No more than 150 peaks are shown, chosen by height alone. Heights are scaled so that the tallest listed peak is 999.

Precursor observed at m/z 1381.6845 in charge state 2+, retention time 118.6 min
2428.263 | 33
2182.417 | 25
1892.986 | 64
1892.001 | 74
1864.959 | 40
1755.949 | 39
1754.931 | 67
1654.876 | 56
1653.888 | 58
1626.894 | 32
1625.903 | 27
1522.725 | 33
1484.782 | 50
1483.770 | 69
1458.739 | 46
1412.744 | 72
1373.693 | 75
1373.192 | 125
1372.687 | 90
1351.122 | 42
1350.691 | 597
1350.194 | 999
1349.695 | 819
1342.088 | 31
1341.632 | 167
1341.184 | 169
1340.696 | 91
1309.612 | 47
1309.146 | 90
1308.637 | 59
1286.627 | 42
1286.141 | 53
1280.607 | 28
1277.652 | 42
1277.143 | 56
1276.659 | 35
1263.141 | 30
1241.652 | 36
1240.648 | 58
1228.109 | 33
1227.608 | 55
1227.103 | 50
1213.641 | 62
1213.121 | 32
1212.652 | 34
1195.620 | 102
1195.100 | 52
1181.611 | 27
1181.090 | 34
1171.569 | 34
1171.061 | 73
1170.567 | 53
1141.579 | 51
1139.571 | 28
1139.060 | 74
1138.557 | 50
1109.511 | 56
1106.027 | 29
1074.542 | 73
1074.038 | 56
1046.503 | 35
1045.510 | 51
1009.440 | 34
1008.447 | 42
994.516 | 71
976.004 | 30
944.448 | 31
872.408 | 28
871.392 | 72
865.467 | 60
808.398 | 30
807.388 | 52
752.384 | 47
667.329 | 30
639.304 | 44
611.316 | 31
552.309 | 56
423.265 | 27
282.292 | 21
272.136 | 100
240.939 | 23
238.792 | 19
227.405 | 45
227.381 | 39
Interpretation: RDHMVLLEFVTAAGITHGM(ox)DELYK - 0.99
Molecular formula: C122H192N32O37S2
Calculated monoisotopic mass: 2761.3568 Da
Matched intensity: 68%
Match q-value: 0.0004
Protein match: Green fluorescent protein (GFP, P42212)
Protein positions: 215-238
Measured neutral mass: 2761.354 Da
Assignments:
- 272.136: b2
- 423.265: y3
- 552.309: y4
- 639.304: b5
- 667.329: y5
- 752.384: b6
- 807.388: y7-CH4SO
- 808.398: y7-CH4SO 13C
- 865.467: b7
- 871.392: y7
- 944.448: y8-CH4SO
- 994.516: b8
- 1008.447: y8
- 1106.027: b20++
- 1109.511: y9
- 1141.579: b9
- 1170.567: b21++
- 1171.061: b21++ 13C
- 1171.569: b21++ 13C2
- 1212.652: a10
- 1227.103: b22++
- 1227.608: b22++ 13C
- 1228.109: b22++ 13C2
- 1240.648: b10
- 1241.652: b10 13C
- 1308.637: b23++
- 1309.146: b23++ 13C
- 1349.695: precursor-CH4SO++
- 1350.194: precursor-CH4SO++ 13C
- 1350.691: precursor-CH4SO++ 13C2
- 1372.687: precursor-H2O++
- 1373.192: precursor-H2O++ 13C
- 1373.693: precursor-H2O++ 13C2
- 1412.744: b12
- 1483.770: b13
- 1484.782: b13 13C
- 1522.725: y14
- 1653.888: b15
- 1754.931: b16
- 1755.949: b16 13C
- 1892.001: b17

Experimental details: organism=Streptococcus pneumoniae D39. Experimental condition: strain: D39; material: cell lysate; medium: C+Y medium; time: exponential phase (OD600 0.2); extract: GFP-Trap pull-down. The peptides come from proteins digested with trypsin. For these measurements the instrument was Orbitrap Exploris 480.